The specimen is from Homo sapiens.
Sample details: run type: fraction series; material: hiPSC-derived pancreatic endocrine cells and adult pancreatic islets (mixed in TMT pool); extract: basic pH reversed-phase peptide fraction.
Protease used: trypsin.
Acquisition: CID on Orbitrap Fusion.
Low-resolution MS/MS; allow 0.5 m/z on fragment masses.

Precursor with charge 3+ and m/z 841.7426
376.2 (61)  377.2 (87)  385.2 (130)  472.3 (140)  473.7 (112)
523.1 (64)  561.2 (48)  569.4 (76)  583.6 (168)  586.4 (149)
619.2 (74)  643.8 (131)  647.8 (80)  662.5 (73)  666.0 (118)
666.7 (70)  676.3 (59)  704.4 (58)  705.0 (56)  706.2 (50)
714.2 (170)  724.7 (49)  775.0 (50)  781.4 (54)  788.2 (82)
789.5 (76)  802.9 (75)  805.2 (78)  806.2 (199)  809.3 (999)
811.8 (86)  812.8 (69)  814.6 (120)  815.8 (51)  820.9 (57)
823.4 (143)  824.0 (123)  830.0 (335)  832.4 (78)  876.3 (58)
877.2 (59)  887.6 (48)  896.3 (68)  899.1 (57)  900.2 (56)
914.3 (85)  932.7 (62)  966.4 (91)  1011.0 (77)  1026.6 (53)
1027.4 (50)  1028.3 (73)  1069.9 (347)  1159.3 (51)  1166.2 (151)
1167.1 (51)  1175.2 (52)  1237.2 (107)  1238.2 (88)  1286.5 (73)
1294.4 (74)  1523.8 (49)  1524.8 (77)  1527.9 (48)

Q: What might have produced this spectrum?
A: (+229.16)-FPSTGSC(+57.02)AEAGGGSNSLQNSPIR
Posterior probability: 99%

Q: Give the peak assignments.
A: 385.2: y3, 472.3: y4, 586.4: y5, 714.2: y6, 914.3: y8, 1028.3: y9, 1286.5: y13, 643.8: y13(2+), 377.2: b1, 561.2: b3, 806.2: b6, 966.4: b7, 583.6: b9(2+), 1237.2: b10, 1294.4: b11, 647.8: b11(2+), 676.3: b12(2+), 805.2: b15(2+), 1026.6: b19(2+), 1069.9: b20(2+), 1175.2: b22(2+), 809.3: y7-18, 788.2: b6-18, 1166.2: b22-18(2+) or b9, 1238.2: b10 M+1

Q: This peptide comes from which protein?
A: FERM domain-containing protein 4A (FRMD4A, Q9P2Q2), residues 638 to 660.

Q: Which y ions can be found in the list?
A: y3, y4, y5, y6, y8, y9 and y13.

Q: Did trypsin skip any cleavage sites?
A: Zero missed sites.

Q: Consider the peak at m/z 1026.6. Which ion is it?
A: The peak at m/z 1026.6 is assigned to b19(2+), which represents the first 19 residues (FPSTGSCAEAGGGSNSLQN), charge 2+.